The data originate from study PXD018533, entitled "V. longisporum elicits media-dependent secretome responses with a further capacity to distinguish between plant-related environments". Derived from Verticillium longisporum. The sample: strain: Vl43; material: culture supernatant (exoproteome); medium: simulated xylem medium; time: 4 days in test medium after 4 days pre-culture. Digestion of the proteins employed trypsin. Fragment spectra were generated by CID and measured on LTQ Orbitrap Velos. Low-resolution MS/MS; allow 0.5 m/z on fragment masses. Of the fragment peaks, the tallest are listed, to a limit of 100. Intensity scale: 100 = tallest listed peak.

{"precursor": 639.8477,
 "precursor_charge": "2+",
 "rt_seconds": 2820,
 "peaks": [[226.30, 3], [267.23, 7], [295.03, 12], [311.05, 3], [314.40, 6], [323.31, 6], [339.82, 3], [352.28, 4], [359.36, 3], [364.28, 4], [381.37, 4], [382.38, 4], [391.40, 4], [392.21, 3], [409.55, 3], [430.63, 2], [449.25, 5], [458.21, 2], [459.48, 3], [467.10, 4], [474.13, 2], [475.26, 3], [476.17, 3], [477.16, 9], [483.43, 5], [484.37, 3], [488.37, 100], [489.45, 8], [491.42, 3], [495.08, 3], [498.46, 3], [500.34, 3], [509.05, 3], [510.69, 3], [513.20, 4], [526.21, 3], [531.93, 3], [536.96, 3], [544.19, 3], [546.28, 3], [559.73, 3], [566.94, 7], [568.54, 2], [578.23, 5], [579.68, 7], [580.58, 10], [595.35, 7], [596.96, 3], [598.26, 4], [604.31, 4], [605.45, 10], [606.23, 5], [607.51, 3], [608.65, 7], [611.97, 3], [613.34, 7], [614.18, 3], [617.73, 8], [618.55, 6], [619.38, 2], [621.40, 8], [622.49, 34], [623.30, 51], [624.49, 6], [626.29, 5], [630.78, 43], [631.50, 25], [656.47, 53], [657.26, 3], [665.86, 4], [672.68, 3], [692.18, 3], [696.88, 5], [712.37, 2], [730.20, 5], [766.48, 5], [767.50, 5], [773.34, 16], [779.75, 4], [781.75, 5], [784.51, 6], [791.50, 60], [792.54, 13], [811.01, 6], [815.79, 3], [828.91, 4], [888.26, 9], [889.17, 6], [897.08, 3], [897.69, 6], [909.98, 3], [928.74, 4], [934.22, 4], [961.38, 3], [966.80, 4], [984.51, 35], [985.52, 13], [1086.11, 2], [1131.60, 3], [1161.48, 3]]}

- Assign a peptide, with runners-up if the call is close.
  #1 FFSIQPAPPKF: 99%

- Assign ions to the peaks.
  a2 (267.23), b2 (295.03), b4-H2O (477.16), y4 (488.37), y4 M+1 (489.45), b5-H2O (605.45), b5 (623.30), b5 M+1 (624.49), prec-H2O^2+ (630.78), y6 (656.47), b7-H2O (773.34), y7 (784.51), b7 (791.50), b7 M+1 (792.54), b8 (888.26), b8 M+1 (889.17), y9 (984.51), y10 (1131.60)

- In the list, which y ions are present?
  y4, y6, y7, y9 and y10.

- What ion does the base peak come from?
  m/z 488.37 = y4; the last 4 residues (PPKF), charge 1+.

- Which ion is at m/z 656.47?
  The annotation at m/z 656.47 is y6, which stands for the last 6 residues (PAPPKF), charge 1+.

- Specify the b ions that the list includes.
  b2, b5, b7 and b8.